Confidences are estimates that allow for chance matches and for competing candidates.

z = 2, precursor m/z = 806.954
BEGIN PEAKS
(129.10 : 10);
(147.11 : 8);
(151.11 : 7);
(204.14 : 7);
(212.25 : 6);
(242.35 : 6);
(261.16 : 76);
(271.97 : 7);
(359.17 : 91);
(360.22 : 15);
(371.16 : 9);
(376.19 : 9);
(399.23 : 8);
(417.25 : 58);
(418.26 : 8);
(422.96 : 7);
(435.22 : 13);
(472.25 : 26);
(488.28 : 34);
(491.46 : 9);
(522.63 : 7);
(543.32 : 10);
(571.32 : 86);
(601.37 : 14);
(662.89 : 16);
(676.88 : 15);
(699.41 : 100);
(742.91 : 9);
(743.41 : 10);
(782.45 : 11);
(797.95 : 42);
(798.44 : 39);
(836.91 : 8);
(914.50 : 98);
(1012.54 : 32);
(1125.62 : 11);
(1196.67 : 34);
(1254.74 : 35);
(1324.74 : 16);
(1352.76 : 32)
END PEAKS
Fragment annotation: {"y1": 147.11, "y2": 204.14, "y3": 261.16, "y4": 360.22, "y5": 417.25, "y6": 488.28, "y7": 601.37, "y10": 914.50, "y13": 1254.74, "b3": 359.17, "b4": 472.25, "b5": 571.32, "b6": 699.41, "b9": 1012.54, "b10": 1125.62, "b11": 1196.67, "b13": 1352.76, "b13++": 676.88, "y1-H2O": 129.10, "a5": 543.32, "precursor-H2O++": 797.95, "precursor-NH3++": 798.44}
Hits: {"RSDIVKPSELAGVGGK": 0.99}
Modifications: none | Calculated mass: 1611.8944 Da | Intensity explained: 84% | Backbone bonds with an ion: 11 of 15 | Observed mass: 1611.893 Da | Residues the ladder does not order: R1-D3, P7-E9

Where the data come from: The sample: organism: Helicobacter pylori. The protein sample was treated with trypsin for digestion.